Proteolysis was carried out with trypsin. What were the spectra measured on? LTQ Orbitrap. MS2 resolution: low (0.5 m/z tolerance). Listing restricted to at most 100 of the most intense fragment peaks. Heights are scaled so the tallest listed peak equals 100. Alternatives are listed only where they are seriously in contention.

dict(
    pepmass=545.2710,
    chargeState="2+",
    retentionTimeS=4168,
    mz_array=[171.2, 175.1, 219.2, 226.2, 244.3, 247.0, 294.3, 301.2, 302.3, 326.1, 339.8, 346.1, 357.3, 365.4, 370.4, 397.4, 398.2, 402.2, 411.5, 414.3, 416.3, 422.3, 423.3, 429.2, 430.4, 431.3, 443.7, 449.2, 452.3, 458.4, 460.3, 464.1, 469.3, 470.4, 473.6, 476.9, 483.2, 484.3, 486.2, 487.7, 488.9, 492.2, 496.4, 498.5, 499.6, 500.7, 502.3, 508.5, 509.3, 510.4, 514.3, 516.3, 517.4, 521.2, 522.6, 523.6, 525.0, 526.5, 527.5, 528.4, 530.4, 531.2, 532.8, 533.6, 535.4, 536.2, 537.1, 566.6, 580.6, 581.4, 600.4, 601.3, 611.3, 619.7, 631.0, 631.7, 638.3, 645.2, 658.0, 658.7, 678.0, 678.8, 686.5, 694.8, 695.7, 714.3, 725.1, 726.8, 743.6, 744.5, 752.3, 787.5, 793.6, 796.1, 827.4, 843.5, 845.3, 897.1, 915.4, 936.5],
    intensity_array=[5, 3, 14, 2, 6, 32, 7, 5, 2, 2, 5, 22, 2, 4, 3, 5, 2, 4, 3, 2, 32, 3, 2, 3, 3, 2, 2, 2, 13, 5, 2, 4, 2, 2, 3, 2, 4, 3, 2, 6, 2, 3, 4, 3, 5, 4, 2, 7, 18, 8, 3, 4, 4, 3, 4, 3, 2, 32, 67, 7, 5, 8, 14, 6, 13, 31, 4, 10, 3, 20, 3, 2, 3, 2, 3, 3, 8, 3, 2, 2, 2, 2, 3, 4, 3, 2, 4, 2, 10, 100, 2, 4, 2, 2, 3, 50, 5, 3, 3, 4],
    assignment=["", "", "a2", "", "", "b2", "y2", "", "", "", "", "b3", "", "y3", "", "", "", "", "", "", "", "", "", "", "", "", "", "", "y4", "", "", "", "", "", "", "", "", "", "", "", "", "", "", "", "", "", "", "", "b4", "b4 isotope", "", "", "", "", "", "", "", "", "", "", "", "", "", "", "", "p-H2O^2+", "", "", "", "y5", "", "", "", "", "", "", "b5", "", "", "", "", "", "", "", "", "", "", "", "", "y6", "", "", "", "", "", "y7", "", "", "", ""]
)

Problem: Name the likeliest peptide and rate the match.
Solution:
- DMVYESALR(+6.02), very strong, 99%

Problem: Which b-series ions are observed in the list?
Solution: b2, b3, b4 and b5.

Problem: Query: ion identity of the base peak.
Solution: Ion y6 is the peak at m/z 744.5: the last 6 residues (YESALR), charge 1+.

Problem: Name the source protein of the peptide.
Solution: Phosphatidyl-N-methylethanolamine N-methyltransferase (OPI3, P05375), residues 76 to 84.